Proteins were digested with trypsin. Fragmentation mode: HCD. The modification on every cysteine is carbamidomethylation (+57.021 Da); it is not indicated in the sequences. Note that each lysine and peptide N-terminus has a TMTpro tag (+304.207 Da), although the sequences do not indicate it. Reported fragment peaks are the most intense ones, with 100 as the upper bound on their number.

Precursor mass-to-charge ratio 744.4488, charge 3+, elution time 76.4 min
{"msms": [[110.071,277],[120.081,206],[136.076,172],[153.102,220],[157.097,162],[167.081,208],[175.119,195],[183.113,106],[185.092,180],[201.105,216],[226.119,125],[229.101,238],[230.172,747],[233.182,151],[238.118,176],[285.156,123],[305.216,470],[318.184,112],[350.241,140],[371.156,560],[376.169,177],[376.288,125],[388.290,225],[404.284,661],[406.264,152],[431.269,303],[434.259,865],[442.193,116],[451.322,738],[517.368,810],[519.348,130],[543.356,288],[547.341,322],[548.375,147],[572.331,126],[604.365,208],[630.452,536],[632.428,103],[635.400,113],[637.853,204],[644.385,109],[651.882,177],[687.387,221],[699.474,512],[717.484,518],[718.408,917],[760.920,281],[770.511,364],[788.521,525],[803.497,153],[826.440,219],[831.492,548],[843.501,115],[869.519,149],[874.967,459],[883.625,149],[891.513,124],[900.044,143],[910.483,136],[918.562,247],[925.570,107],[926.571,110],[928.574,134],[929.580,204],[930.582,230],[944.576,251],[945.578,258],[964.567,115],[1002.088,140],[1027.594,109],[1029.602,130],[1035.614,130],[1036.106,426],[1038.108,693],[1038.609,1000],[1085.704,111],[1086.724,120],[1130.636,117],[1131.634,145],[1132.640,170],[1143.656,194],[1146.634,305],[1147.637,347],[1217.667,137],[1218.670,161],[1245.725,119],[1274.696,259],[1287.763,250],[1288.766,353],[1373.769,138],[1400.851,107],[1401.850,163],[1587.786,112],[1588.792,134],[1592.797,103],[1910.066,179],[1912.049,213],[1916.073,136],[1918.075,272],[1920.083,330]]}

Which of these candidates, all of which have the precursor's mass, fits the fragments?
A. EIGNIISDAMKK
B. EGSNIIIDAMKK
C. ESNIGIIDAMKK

A; EIGNIISDAMKK.

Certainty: 99%
Assigned peaks:
* 451.322 = y1
* 883.625 = y2
* 1085.704 = y4
* 543.356 = y4++
* 1287.763 = y6
* 644.385 = y6++
* 1400.851 = y7
* 434.259 = b1
* 547.341 = b2
* 604.365 = b3
* 718.408 = b4
* 831.492 = b5
* 944.576 = b6
* 1146.634 = b8
* 1217.667 = b9
* 926.571 = b6-H2O
* 406.264 = a1
* 519.348 = a2
* 803.497 = a5
* 285.156 = int IGN
* 305.216 = intact tag
* 945.578 = b6 M+1
* 1147.637 = b8 M+1
* 1218.670 = b9 M+1
* 1288.766 = y6 M+1
* 1401.850 = y7 M+1